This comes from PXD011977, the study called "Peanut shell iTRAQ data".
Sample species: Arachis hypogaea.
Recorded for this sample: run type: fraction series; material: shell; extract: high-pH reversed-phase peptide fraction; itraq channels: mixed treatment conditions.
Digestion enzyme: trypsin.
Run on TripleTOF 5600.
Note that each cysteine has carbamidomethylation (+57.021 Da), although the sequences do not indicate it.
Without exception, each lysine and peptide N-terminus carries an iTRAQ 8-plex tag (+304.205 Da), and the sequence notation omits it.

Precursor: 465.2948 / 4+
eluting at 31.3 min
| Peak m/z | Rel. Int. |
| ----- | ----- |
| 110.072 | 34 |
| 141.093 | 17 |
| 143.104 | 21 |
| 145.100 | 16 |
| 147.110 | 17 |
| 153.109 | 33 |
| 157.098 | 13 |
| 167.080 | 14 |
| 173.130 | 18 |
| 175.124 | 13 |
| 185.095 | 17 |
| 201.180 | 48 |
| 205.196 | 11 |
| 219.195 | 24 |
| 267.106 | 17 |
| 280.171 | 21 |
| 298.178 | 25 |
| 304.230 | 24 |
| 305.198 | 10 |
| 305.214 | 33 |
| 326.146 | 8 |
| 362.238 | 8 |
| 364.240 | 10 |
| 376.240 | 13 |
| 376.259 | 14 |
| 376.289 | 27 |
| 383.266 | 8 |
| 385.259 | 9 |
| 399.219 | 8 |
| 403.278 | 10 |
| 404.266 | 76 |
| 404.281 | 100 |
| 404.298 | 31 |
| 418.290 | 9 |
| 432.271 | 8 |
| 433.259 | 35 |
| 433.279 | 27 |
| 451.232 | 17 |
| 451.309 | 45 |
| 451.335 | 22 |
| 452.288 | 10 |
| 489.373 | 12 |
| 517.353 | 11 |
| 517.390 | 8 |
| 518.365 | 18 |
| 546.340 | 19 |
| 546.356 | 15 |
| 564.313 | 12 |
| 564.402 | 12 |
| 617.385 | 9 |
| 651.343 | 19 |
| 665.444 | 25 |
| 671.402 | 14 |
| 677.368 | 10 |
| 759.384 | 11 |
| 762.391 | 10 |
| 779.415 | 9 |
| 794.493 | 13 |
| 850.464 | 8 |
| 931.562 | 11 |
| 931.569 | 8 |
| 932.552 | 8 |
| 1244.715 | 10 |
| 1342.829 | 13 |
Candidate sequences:
1. VLPSIIHETLK | 99%
Modified residues: only the fixed ones; Error: -2.6 ppm; Matched intensity: 29%; Measured neutral mass: 1857.150 Da
Assignments: y1 451.309; y2 564.402; y3 665.444; y4 794.493; y5 931.562; y9^2 671.402; b1 404.281; a1 376.289; a2 489.373; int LPS 298.178; imm(H) 110.072; intact tag 305.214